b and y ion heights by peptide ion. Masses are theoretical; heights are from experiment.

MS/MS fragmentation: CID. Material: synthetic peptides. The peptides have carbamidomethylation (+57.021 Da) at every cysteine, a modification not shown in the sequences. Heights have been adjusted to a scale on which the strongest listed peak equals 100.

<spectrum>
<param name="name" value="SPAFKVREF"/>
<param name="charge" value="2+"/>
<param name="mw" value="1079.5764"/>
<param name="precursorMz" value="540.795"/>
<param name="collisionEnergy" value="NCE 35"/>
<mz>166.086 185.092 256.129 266.150 295.129 339.700 393.735 403.198 413.235 448.753 451.230 458.256 497.279 550.298 630.361 678.393 786.462 825.462 896.499 915.505 993.552</mz>
<abundance>2 12 28 1 1 9 10 24 22 86 29 40 60 59 10 71 6 100 29 1 1</abundance>
<ion>"y1" "b2" "b3" "b5^2+" "y2" "y5^2+" "b7^2+" "b4" "y6^2+" "y7^2+" "y3" "b8^2+" "y8^2+" "y4" "b6" "y5" "b7" "y6" "y7" "b8" "y8"</ion>
</spectrum>

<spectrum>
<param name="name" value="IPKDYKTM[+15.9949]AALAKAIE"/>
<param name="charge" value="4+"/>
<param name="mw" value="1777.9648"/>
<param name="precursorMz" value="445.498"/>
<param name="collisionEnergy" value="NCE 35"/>
<mz>148.060 170.123 211.144 249.146 261.145 266.160 309.168 322.703 332.182 339.239 355.520 358.221 373.216 379.199 388.222 416.893 423.740 440.572 454.266 460.277 480.918 483.271 497.257 506.950 517.781 523.617 531.314 532.776 544.644 555.968 568.294 581.829 617.329 624.836 644.398 660.355 663.360 715.435 724.403 745.424 759.921 786.472 846.472</mz>
<abundance>5 1 1 1 1 3 1 12 2 1 18 21 2 100 1 22 3 1 7 6 1 1 7 3 1 1 36 38 65 19 38 1 1 13 56 3 1 1 3 1 2 1 1</abundance>
<ion>"y1" "b3^2+" "b2" "b6^3+" "y2" "y5^2+" "b5^2+" "y6^2+" "y3" "b3" "b9^3+" "y7^2+" "b6^2+" "b10^3+" "y11^3+" "b11^3+" "b7^2+" "b12^3+" "b4" "y4" "y13^3+" "b13^3+" "b8^2+" "b14^3+" "y10^2+" "y14^3+" "y5" "b9^2+" "b15^3+" "y15^3+" "b10^2+" "y11^2+" "b5" "b11^2+" "y6" "b12^2+" "y12^2+" "y7" "b13^2+" "b6" "b14^2+" "y8" "b7"</ion>
</spectrum>

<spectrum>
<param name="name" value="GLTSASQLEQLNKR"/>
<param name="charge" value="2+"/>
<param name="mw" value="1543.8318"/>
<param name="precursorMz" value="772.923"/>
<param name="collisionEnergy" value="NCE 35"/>
<mz>272.160 303.214 359.193 417.257 430.230 517.262 530.341 558.312 593.831 637.347 645.320 658.399 687.870 744.412 758.404 787.442 887.447 900.526 1015.505 1028.585 1115.617 1128.589 1186.654 1242.632 1273.686 1370.727 1374.734</mz>
<abundance>5 8 3 33 11 6 42 29 16 56 10 91 89 18 17 94 10 97 7 47 100 10 24 3 23 6 5</abundance>
<ion>"b3" "y2" "b4" "y3" "b5" "b6" "y4" "y9^2+" "y10^2+" "y11^2+" "b7" "y5" "y12^2+" "y13^2+" "b8" "y6" "b9" "y7" "b10" "y8" "y9" "b11" "y10" "b12" "y11" "b13" "y12"</ion>
</spectrum>

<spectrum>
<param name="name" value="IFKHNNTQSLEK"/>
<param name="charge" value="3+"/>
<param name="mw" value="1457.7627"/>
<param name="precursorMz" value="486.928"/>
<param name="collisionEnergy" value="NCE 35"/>
<mz>147.113 195.123 195.131 261.160 263.660 276.155 302.669 320.682 353.193 377.703 389.239 389.255 428.227 467.235 476.271 492.257 526.314 535.765 535.773 592.315 599.812 604.330 640.357 673.347 705.378 754.399 819.421 855.447 933.464 983.506 1070.522 1070.538 1183.622</mz>
<abundance>2 1 1 7 1 4 1 2 1 7 3 3 5 3 13 1 4 25 25 9 41 10 2 100 9 1 3 1 2 1 3 3 1</abundance>
<ion>"y1" "y3^2+" "b3^2+" "b2" "b4^2+" "y2" "y5^2+" "b5^2+" "y6^2+" "b6^2+" "y3" "b3" "b7^2+" "y8^2+" "y4" "b8^2+" "b4" "y9^2+" "b9^2+" "b10^2+" "y10^2+" "y5" "b5" "y11^2+" "y6" "b6" "y7" "b7" "y8" "b8" "y9" "b9" "b10"</ion>
</spectrum>